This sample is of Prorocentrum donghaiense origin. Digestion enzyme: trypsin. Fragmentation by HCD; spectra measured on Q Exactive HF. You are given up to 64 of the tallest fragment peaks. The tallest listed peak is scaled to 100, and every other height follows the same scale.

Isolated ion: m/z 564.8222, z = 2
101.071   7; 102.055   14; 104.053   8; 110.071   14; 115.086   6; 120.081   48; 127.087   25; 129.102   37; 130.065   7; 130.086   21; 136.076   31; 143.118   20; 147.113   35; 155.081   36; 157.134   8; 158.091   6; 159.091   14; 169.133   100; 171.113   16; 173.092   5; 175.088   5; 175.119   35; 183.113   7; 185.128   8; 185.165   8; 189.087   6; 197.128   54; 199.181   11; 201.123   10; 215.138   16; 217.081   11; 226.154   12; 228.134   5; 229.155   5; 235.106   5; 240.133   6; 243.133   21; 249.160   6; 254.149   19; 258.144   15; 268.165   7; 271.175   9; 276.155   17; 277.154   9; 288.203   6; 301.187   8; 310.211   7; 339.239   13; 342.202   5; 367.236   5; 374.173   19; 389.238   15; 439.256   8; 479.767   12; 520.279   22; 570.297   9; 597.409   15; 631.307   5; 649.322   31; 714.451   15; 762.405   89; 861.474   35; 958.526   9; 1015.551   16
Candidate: LGPVIEMLEK
Confidence: confident
PTMs: none; Monoisotopic mass: 1127.6260 Da; Precursor mass error: +3.4 ppm; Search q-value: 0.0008
Fragment matches: 102.055 Imm-E, 104.053 Imm-M, 129.102 y1-H2O, 130.086 y1-NH3, 143.118 a2, 147.113 y1, 171.113 b2, 254.149 int. GPV, 258.144 y2-H2O, 268.165 b3, 276.155 y2, 310.211 int. PVI, 339.239 a4, 342.202 int. VIE, 367.236 b4, 374.173 int. IEM, 389.238 y3, 439.256 int. PVIE, 479.767 y8^2+, 520.279 y4, 570.297 int. PVIEM, 631.307 y5-H2O, 649.322 y5, 762.405 y6, 861.474 y7, 958.526 y8, 1015.551 y9